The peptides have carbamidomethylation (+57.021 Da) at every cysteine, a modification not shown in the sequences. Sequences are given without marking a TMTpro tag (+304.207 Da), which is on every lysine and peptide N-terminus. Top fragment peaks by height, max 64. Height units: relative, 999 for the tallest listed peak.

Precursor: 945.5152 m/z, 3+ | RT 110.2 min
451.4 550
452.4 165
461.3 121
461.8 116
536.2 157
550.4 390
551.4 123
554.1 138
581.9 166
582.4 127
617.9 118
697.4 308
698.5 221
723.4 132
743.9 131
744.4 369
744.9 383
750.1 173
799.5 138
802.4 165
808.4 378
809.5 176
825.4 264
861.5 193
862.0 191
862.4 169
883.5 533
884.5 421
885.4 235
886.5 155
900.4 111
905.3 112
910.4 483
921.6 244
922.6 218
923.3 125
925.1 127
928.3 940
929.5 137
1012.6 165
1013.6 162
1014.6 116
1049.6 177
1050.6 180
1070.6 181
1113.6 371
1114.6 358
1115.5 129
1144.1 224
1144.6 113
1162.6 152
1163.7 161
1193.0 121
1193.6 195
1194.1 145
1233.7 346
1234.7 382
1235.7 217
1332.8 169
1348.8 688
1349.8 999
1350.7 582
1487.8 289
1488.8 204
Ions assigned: {"451.4": "y1", "550.4": "y2", "697.4": "y3", "883.5": "y4", "1012.6": "y5", "1113.6": "y6", "744.4": "y9²⁺", "1070.6": "y15²⁺", "1144.1": "y16²⁺", "808.4": "b5", "921.6": "b6", "1049.6": "b7", "1162.6": "b8", "1233.7": "b9", "1348.8": "b10", "723.4": "b11²⁺", "861.5": "b13²⁺", "452.4": "y1 isotope", "551.4": "y2 isotope", "809.5": "b5 isotope"}
Hits: {"ADGFILQLADPYLTEWM(ox)VK": "99%"}
PTMs: oxidation on M17 | Elemental formula: C120[13C]14H206N24[15N]4O36S | Theoretical neutral mass: 2833.5221 Da | Matched intensity: 36% | Bond coverage: 15 of 18 | From protein: N5,N10-methylenetetrahydromethanopterin reductase-related protein (KY5_6757, A0A291QK15) | Protein positions: 165-183 | Observed mass: 2833.524 Da | Residues the ladder does not order: A1-G3, Y12-L13

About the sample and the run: This one is from Streptomyces formicae. The sample: material: whole-cell biomass; medium: SFM agar; time: 5 days growth. Peptides were generated by digestion with trypsin. Fragmentation: CID; instrument: Orbitrap Eclipse. Fragments were measured at unit resolution, so match them within 0.5 m/z.